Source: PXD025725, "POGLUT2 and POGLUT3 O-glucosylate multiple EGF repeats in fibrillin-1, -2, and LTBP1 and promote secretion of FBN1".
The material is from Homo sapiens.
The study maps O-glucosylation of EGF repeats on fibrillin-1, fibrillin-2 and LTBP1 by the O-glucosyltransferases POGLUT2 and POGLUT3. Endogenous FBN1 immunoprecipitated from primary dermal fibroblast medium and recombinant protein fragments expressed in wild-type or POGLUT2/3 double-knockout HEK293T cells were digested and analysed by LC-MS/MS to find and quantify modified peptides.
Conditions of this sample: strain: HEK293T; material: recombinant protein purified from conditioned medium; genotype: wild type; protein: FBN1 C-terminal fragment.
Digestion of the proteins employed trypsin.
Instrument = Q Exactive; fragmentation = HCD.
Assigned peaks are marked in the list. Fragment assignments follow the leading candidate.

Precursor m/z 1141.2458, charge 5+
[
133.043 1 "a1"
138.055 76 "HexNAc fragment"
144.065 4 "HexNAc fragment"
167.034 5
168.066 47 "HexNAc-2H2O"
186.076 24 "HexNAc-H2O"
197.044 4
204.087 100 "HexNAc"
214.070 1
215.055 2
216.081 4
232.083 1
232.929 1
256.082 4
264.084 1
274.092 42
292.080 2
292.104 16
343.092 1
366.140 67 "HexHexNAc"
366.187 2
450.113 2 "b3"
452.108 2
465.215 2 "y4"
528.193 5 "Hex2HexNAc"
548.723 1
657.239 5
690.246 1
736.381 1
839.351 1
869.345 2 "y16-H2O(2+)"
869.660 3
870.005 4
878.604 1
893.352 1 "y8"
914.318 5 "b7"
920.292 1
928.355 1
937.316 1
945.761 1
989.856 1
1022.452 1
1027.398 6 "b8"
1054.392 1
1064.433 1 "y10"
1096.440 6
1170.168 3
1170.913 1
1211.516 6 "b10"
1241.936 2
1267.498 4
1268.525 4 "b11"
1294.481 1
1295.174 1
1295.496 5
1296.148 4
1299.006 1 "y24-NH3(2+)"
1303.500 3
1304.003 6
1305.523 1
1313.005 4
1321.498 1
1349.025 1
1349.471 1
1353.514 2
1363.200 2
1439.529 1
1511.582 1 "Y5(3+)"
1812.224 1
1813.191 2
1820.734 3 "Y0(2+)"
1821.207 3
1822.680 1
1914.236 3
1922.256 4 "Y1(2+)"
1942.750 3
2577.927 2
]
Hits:
1. C[Carbamidomethyl]EC[Carbamidomethyl]PFGYILAGNEC[Carbamidomethyl]VDTDEC[Carbamidomethyl]SVGNPC[Carbamidomethyl]GNGTC[Carbamidomethyl]K plus an N-glycan near 2061 Da; its composition is open, taking the precursor as the M+1 isotope peak [strong, 90%]
Measured neutral mass: 5701.193 Da